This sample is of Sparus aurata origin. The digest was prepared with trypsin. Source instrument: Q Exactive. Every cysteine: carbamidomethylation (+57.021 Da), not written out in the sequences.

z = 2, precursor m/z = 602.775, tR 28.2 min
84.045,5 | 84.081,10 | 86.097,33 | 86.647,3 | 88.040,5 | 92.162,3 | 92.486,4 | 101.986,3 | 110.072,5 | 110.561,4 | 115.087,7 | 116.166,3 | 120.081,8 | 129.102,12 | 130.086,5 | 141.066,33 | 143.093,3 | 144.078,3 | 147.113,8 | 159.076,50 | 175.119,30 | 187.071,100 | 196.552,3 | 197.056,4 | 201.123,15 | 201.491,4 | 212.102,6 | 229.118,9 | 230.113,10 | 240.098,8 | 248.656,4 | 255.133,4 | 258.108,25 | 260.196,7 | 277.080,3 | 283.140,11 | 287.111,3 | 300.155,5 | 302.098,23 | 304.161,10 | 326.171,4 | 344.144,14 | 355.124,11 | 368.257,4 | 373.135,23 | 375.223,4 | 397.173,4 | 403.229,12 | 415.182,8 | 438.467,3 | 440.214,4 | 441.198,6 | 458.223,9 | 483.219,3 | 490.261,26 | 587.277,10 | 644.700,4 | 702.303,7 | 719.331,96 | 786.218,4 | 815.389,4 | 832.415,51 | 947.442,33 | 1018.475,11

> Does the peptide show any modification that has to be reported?
No reportable modification.

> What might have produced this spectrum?
ADADLDNSVER (very strong, 99%)

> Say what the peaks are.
{"187.071": "b2", "719.331": "y6", "832.415": "y7", "159.076": "a2", "947.442": "y8", "86.097": "imm. L/I", "175.119": "y1", "490.261": "y4", "258.108": "b3", "373.135": "b4", "302.098": "internal-DAD", "201.123": "internal-DL-CO", "344.144": "internal-DLD", "403.229": "y3", "1018.475": "y9", "355.124": "b4-H2O", "304.161": "y2", "230.113": "a3", "587.277": "y5-NH3", "229.118": "internal-DL", "415.182": "internal-DADL", "240.098": "b3-H2O", "702.303": "y6-NH3", "300.155": "internal-ADL", "84.045": "imm. E-H2O", "88.040": "imm. D", "815.389": "y7-NH3"}

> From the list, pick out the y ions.
y1, y2, y3, y4, y6, y7, y8 and y9.